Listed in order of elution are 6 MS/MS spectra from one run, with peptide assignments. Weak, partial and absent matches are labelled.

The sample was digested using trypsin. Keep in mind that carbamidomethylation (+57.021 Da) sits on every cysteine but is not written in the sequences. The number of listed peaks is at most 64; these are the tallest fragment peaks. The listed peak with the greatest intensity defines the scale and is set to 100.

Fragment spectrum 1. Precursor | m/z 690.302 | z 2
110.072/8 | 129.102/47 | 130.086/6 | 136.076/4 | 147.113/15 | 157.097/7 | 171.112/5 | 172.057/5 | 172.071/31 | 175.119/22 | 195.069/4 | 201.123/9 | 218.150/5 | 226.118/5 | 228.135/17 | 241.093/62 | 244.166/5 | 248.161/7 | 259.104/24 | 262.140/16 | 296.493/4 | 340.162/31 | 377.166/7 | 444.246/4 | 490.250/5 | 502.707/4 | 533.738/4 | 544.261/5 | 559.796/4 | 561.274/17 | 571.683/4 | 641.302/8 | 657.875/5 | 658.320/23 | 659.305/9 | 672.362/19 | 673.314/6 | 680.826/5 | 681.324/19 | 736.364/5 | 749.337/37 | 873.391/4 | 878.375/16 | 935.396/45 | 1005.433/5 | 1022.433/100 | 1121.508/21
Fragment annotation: 175.12 -> y1, 561.27 -> y5, 749.34 -> y7, 878.38 -> y8, 935.40 -> y9, 1022.43 -> y10, 1121.51 -> y11, 172.07 -> b2, 259.10 -> b3, 502.71 -> y10-H2O^2, 241.09 -> b3-H2O, 340.16 -> b4-H2O
Peptide call: NGSVSGEGMTNNGR - confident, 99%
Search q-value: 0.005
Precursor neutral mass: 1378.589 Da

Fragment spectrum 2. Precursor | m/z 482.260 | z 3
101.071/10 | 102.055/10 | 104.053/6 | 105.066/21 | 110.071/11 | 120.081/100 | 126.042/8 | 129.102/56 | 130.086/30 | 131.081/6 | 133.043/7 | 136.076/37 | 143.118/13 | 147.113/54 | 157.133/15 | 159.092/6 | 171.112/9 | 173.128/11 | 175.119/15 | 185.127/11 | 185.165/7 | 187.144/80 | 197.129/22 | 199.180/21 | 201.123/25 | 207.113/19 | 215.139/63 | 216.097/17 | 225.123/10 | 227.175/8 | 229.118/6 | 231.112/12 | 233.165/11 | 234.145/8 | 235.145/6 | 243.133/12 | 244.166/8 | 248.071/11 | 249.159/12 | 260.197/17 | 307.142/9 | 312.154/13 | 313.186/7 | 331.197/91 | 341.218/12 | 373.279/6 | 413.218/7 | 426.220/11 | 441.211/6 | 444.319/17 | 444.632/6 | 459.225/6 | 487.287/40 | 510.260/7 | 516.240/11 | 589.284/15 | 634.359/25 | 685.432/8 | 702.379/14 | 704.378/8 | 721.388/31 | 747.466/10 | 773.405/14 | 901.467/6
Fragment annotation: none made
Peptide call: none found
Precursor neutral mass: 1443.758 Da

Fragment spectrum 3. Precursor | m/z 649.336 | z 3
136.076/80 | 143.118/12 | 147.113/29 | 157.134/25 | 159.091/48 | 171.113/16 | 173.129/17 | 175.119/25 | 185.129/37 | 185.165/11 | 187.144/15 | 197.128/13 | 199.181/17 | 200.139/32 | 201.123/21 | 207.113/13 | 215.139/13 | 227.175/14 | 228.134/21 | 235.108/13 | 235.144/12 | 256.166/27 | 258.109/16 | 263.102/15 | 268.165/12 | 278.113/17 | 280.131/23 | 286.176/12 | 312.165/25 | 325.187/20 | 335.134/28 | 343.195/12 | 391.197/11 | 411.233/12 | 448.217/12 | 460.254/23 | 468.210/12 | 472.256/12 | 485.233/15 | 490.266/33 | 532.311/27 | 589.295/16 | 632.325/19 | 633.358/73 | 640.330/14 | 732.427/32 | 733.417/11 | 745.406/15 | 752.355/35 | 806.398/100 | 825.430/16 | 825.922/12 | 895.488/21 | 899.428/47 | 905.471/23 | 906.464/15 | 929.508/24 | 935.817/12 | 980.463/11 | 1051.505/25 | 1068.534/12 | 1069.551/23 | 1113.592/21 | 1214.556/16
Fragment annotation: 147.11 -> y1, 532.31 -> y5, 633.36 -> y6, 732.43 -> y7, 895.49 -> y8, 460.25 -> b4, 980.46 -> b9, 1051.51 -> b10, 1214.56 -> b11, 391.20 -> internal-GAYV, 136.08 -> Imm-Y
Peptide call: KSPFFMNAGAYVTGSQLK - fairly confident, 85%
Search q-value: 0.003
Precursor neutral mass: 1944.986 Da
Further peaks fit a co-eluting peptide: LATLFYEPSTR/2 at m/z 649.34, with 175.12 -> y1, 185.13 -> b2, 286.18 -> b3, 589.30 -> y5, 752.36 -> y6, 899.43 -> y7

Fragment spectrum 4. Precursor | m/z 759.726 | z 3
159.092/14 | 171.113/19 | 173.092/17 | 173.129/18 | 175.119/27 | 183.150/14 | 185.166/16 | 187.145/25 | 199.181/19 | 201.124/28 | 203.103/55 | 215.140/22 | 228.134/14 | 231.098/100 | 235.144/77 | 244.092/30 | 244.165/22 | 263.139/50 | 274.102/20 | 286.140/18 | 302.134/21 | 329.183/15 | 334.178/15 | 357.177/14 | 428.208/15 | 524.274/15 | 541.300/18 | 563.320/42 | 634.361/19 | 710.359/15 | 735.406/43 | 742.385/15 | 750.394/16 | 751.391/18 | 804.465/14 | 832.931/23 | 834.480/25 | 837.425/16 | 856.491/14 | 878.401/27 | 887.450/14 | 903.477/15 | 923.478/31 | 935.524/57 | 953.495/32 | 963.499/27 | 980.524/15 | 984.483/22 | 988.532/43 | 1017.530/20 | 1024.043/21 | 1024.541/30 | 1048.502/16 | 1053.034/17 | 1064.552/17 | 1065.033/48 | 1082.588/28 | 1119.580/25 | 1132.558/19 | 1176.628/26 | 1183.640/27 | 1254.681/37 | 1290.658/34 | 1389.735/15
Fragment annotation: 923.48 -> y7, 1119.58 -> y9, 1176.63 -> y10, 1290.66 -> y11, 1389.74 -> y12, 832.93 -> y14^2, 988.53 -> y17^2, 1024.04 -> y18^2, 231.10 -> b2, 302.13 -> b3, 742.39 -> b7-H2O, 203.10 -> a2, 159.09 -> Imm-W, 1024.54 -> y18^2 13C
Peptide call: TEAPTLFQVNGPVGYQNWKK - fairly confident, 90%
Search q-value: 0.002
Precursor neutral mass: 2276.156 Da

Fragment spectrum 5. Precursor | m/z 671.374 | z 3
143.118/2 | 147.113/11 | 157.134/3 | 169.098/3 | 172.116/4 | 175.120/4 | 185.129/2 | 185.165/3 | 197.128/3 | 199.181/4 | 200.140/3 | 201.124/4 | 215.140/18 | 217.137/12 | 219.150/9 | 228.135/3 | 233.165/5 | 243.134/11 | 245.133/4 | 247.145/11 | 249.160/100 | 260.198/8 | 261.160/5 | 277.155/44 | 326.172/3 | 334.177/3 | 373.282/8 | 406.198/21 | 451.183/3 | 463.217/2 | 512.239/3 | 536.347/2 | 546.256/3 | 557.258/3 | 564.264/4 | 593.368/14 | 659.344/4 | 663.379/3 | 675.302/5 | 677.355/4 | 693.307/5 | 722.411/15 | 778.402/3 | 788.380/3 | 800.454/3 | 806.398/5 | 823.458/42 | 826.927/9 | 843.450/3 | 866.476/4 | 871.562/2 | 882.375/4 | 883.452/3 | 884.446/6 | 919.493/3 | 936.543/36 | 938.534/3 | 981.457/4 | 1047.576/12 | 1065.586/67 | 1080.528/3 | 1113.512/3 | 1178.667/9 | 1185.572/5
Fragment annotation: none made
Peptide call: unidentified
Precursor neutral mass: 2011.100 Da

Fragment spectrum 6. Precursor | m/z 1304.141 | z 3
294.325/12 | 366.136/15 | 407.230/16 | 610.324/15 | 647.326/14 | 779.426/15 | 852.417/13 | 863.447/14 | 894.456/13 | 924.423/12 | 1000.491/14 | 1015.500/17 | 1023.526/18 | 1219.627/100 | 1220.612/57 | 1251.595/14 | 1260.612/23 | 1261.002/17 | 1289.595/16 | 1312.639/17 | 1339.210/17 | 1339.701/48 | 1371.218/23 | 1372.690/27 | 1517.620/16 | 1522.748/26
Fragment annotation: none made
Peptide call: not identified
Precursor neutral mass: 3909.401 Da